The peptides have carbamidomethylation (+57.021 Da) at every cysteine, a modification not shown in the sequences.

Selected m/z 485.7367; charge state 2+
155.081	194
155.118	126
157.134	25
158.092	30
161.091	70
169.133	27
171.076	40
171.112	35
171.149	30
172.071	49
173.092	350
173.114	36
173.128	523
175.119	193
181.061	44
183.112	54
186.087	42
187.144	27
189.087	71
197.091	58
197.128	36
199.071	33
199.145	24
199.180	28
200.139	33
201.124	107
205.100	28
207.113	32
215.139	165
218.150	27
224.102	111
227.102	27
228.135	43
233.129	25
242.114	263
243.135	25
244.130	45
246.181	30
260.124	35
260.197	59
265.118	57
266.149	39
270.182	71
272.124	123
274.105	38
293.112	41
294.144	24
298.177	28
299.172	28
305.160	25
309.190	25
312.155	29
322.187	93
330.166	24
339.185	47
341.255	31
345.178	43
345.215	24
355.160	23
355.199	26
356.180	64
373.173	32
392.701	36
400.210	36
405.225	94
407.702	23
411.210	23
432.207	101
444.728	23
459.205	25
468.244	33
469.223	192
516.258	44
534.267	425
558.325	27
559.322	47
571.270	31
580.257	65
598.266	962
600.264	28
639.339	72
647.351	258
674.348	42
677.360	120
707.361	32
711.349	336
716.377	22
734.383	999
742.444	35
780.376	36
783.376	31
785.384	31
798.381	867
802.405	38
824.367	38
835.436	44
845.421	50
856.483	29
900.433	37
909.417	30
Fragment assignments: y6-CH4SO at 734.38, y4 at 598.27, y6 at 798.38, y4-CH4SO at 534.27, b2 at 173.09, y5 at 711.35, b3-H2O at 242.11, y5-CH4SO at 647.35, b2-H2O at 155.08, y1 at 175.12, y3 at 469.22, y3-CH4SO at 405.23, y2 at 322.19, y4-H2O at 580.26, y5²⁺ at 356.18, y7-CH4SO at 835.44, y6-H2O at 780.38, b3 at 260.12, y1-NH3 at 158.09, internal SIE-H2O at 312.16, b4-H2O at 355.20, y2-NH3 at 305.16, internal SIE at 330.17
Peptide candidates: {"ATSIEM[Oxidation]FR": "99%"}
Modified residues: oxidation on M6; Calculated mass: 969.4590 Da; Precursor error: -0.1 ppm; Matched intensity: 59%; Neutral mass: 969.459 Da; Specificity: one end was not made by the enzyme; Order not fixed by the main ion series: A1-T2

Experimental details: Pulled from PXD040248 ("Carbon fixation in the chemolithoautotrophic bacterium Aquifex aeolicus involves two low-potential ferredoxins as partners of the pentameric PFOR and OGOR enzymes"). Sampled organism(s): Aquifex aeolicus. The sample: strain: VF5; material: cells; medium: SME mineral medium with thiosulfate under H2/CO2; time: late exponential phase; extract: total protein extract (5% SDS), S-Trap digestion. Digestion enzyme: trypsin. Mass spectrometer: Q Exactive. Fragmentation method: HCD.